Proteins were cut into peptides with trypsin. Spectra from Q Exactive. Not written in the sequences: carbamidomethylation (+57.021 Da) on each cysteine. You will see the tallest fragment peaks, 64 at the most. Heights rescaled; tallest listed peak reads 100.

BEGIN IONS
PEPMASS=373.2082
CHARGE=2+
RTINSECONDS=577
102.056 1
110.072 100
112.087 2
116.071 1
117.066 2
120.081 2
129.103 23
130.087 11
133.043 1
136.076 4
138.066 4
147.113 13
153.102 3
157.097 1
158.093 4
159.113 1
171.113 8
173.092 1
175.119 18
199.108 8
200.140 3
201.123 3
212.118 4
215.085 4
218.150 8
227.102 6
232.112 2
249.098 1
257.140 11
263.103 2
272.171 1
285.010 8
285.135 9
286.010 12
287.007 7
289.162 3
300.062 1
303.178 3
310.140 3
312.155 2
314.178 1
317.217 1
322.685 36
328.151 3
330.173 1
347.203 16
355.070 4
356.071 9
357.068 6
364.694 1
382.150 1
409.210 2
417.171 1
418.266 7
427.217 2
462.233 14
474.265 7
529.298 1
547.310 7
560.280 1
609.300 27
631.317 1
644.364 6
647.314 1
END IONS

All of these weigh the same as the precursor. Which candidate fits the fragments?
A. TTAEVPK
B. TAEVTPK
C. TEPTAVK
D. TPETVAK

D, that is, TPETVAK. Matched ions (b and y): 3 for A, 4 for B, 6 for C and 9 for D.

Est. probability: 0.99
Matched peaks: y6(2+) at 322.685 | y1-H2O at 129.103 | y1 at 147.113 | y1-NH3 at 130.087 | b2 at 199.108 | a2 at 171.113 | y2 at 218.150 | y4 at 418.266 | y5 at 547.310 | y6 at 644.364 | y2-NH3 at 201.123 | y2-H2O at 200.140 | b3-H2O at 310.140 | b3 at 328.151 | internal-PETV at 427.217 | y3 at 317.217 | imm E at 102.056 | precursor-NH3(2+) at 364.694 | y5-H2O at 529.298